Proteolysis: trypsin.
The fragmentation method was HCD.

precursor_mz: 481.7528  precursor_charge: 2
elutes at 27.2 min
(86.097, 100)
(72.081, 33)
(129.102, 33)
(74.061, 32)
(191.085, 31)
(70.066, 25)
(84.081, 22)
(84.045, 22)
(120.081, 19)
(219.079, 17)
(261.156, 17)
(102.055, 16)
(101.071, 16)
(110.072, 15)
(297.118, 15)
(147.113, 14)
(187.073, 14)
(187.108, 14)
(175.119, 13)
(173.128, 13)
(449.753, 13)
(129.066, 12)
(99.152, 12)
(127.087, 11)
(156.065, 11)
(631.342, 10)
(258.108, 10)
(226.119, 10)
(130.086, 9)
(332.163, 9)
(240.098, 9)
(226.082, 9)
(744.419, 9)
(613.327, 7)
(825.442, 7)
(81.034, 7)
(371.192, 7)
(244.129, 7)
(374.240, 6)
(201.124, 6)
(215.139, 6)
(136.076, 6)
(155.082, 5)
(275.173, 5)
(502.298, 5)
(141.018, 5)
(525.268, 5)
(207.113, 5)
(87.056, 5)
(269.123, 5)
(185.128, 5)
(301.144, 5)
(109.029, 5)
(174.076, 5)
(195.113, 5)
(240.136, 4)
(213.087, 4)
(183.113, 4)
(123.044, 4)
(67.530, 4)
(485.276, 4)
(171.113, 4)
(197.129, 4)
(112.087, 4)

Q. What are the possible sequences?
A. M(+15.99)AIEQINK
Estimated confidence: very high
Next best: n/a

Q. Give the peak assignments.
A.
mz,ion
86.097,immonium L/I
129.102,y(1)-18
191.085,a(2)
84.081,immonium K-17
84.045,immonium E-18
219.079,b(2)
261.156,y(2)
102.055,immonium E
101.071,immonium Q
147.113,y(1)
449.753,parent-64(2+)
631.342,y(5)
130.086,y(1)-17
332.163,b(3)
744.419,y(6)
613.327,y(5)-18
371.192,internal IEQ
244.129,y(2)-17
374.240,y(3)
155.082,b(2)-64
502.298,y(4)
525.268,b(5)-64
87.056,immonium N
485.276,y(4)-17

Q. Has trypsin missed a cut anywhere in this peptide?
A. Missed cleavages: none.

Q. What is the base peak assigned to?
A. Assignment for m/z 86.097: immonium L/I, i.e. the immonium ion of leucine or isoleucine.